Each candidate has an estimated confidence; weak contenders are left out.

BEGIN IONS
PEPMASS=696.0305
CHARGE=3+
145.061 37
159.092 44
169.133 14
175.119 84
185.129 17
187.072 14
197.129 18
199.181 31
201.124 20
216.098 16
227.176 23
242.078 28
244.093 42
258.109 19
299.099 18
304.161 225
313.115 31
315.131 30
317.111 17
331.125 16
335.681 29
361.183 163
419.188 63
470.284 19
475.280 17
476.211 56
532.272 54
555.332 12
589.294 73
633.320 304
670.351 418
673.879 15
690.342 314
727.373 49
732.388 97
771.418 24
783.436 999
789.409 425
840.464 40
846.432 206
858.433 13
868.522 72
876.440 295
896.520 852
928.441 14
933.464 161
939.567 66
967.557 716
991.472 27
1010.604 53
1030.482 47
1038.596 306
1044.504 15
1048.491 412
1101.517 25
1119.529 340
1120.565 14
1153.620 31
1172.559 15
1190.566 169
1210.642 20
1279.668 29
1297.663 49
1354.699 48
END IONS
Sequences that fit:
#1 RPVTTDLLAAD[Carbamidomethyl]SGVTLDER (prob. 75%)
Observed mass: 2085.070 Da
Fragment ions:
ion	m/z
b7	783.44
b8	896.52
b9	967.56
y7	789.41
b6	670.35
y9	1048.49
y10	1119.53
b10	1038.60
y5	633.32
y8	876.44
y2	304.16
y11	1190.57
y6	732.39
y1	175.12
a8	868.52
a9	939.57
y3	419.19
y4	532.27
a10	1010.60
b12	1297.66
b13	1354.70
y9-18	1030.48
internal AD[Carbamidomethyl]	244.09
internal SG	145.06
internal AD[Carbamidomethyl]S-18	313.12
internal LL-28	199.18
internal AAD[Carbamidomethyl]	315.13
b12-18	1279.67
b6^2	335.68
y10-18	1101.52
internal LL	227.18
b11	1210.64
internal VT	201.12
internal PV	197.13
internal D[Carbamidomethyl]SG-18	299.10
b9-18^2	475.28
internal LA	185.13
internal D[Carbamidomethyl]SG	317.11
internal AD[Carbamidomethyl]-28	216.10
internal AD[Carbamidomethyl]S	331.13
y11-18	1172.56
internal PV-28	169.13
y8-18	858.43

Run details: The specimen is from Pseudomonas aeruginosa BWHPSA046. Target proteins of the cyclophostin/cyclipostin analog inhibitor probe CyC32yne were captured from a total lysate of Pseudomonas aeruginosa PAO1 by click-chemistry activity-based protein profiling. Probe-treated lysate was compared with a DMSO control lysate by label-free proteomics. Sample details: strain: PAO1; material: total cell lysate; extract: streptavidin enrichment of desthiobiotin-clicked proteins. The digestion used trypsin. Mass spectrometer: Q Exactive Plus. Fragment peaks have been charge-reduced to 1+ wherever their charge could be determined.